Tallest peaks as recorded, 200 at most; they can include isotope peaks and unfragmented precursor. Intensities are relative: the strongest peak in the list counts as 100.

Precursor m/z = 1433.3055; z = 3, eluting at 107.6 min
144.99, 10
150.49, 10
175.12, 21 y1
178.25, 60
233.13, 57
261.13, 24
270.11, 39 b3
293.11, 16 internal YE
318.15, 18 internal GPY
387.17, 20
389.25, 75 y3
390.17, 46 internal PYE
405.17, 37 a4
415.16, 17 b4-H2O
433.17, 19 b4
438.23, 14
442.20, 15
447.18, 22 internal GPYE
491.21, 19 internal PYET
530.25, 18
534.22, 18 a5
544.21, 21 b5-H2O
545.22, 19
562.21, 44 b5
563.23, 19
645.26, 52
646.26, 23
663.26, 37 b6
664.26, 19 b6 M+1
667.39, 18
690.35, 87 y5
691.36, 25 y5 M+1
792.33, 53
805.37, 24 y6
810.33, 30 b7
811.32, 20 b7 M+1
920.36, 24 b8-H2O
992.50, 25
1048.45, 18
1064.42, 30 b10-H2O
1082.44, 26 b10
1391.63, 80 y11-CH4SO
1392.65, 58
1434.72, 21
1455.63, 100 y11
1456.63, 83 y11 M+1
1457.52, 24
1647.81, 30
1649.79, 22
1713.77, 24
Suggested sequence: DGPYETFQGSPASQGILQFDM[Oxidation]WDQKPYGM[Oxidation]WDWDTLR, fairly high
Formula: C194H269N47O61S2
Calculated mass: 4296.8833 Da
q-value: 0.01
Measured neutral mass: 4296.895 Da

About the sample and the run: The sample: organism: Saccharomyces cerevisiae. Enzyme: trypsin. Fragmentation = HCD.